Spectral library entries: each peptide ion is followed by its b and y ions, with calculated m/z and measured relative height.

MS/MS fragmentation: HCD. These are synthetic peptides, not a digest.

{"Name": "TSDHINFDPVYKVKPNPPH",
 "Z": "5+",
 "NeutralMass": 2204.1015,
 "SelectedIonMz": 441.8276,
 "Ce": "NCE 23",
 "mz": [156.077,189.087,253.130,281.143,334.654,350.182,360.538,394.724,425.912,441.173,458.772,465.701,513.277,514.228,540.303,551.291,561.278,588.986,589.838,638.364,668.300,695.878,769.412,788.441,930.395],
 "intensity": [90,50,20,20,10,50,50,20,999,50,70,90,80,20,310,100,40,30,40,130,20,30,10,10,20],
 "ann": ["y(1)+","b(2)+","y(2)+","y(5)++","b(6)++","y(3)+","y(9)+++","y(7)++","y(11)+++","b(4)+","y(8)++","b(8)++","y(13)+++","b(9)++","y(9)++","y(14)+++","y(5)+","y(15)+++","y(10)++","y(11)++","b(6)+","y(12)++","y(13)++","y(7)+","b(8)+"]}

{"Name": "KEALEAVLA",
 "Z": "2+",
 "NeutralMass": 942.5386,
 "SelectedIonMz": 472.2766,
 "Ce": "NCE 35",
 "mz": [203.139,258.145,286.158,321.676,329.182,442.266,571.309,642.346,741.414,854.498],
 "intensity": [769,60,20,40,80,80,200,829,999,50],
 "ann": ["y(2)+","b(2)+","b(5)++","b(6)++","b(3)+","b(4)+","b(5)+","b(6)+","b(7)+","b(8)+"]}

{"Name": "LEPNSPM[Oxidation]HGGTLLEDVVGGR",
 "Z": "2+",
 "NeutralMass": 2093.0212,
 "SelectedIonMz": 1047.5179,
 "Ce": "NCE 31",
 "mz": [175.119,232.140,243.134,289.162,388.230,487.299,541.262,602.326,655.347,728.864,731.368,777.391,785.350,820.907,844.452,877.928,922.409,926.455,957.536,990.976,1058.584,1115.605,1172.627,1250.583,1309.686,1553.774,1607.737],
 "intensity": [89,38,76,202,114,379,76,139,228,38,177,329,25,164,101,38,25,999,89,51,76,202,544,38,253,101,38],
 "ann": ["y(1)+","y(2)+","b(2)+","y(3)+","y(4)+","y(5)+","b(5)+","y(6)+","y(13)++","y(14)++","y(7)+","y(15)++","b(7)+","y(16)++","y(8)+","y(17)++","b(8)+","y(18)++","y(9)+","y(19)++","y(10)+","y(11)+","y(12)+","b(12)+","y(13)+","y(15)+","b(15)+"]}

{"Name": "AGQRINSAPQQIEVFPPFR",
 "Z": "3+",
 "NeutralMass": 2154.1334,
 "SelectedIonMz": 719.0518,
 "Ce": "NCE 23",
 "mz": [175.119,258.650,332.184,399.714,413.226,419.240,448.241,502.782,512.270,516.293,526.310,566.811,576.299,632.841,640.353,663.361,679.367,697.363,714.885,727.385,746.897,762.430,798.422,820.431,868.958,891.472,1004.556,1023.533,1132.615,1151.592,1260.674,1264.676,1357.726],
 "intensity": [20,90,10,30,10,50,40,30,110,879,30,50,639,529,60,529,619,529,30,60,380,370,999,210,20,729,270,110,100,100,30,20,30],
 "ann": ["y(1)+","y(4)++","y(5)++","b(8)++","b(4)+","y(3)+","b(9)++","y(8)++","b(10)++","y(4)+","b(5)+","y(9)++","b(11)++","b(12)++","b(6)+","y(5)+","y(11)++","b(13)++","y(12)++","b(7)+","b(14)++","y(6)+","b(8)+","b(15)++","b(16)++","y(7)+","y(8)+","b(10)+","y(9)+","b(11)+","y(10)+","b(12)+","y(11)+"]}

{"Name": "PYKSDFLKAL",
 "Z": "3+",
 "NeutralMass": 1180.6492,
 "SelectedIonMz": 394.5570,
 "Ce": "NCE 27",
 "mz": [132.102,203.139,222.663,238.629,261.123,296.142,296.197,331.234,369.676,389.218,426.219,444.318,461.274,476.250,490.266,525.785,542.805,591.277,591.386,706.413,738.346,793.445,851.430,921.540],
 "intensity": [999,420,40,20,230,759,110,649,170,270,50,480,300,150,300,390,879,220,240,50,180,440,430,40],
 "ann": ["y(1)+","y(2)+","y(4)++","b(4)++","b(2)+","b(5)++","y(5)++","y(3)+","b(6)++","b(3)+","b(7)++","y(4)+","y(8)++","b(4)+","b(8)++","b(9)++","y(9)++","b(5)+","y(5)+","y(6)+","b(6)+","y(7)+","b(7)+","y(8)+"]}

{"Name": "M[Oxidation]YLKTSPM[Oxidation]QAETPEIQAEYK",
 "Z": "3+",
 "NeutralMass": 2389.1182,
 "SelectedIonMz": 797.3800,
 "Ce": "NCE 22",
 "mz": [147.113,310.176,311.106,424.190,489.251,492.730,510.256,539.774,556.759,592.278,638.314,653.333,656.799,707.323,740.365,751.398,825.888,880.441,977.494,983.975,984.453,1040.517,1078.542,1112.511,1183.549,1207.584,1278.621,1312.591,1406.680,1413.639],
 "intensity": [28,69,111,153,389,83,42,139,375,569,97,55,402,333,125,69,97,55,999,42,180,55,430,69,55,416,125,55,28,83],
 "ann": ["y(1)+","y(2)+","b(2)+","b(3)+","y(8)++","b(8)++","y(4)+","y(9)++","b(9)++","b(10)++","y(5)+","b(5)+","b(11)++","b(12)++","b(6)+","y(6)+","y(14)++","y(7)+","y(8)+","y(17)++","b(8)+","y(18)++","y(9)+","b(9)+","b(10)+","y(10)+","y(11)+","b(11)+","y(12)+","b(12)+"]}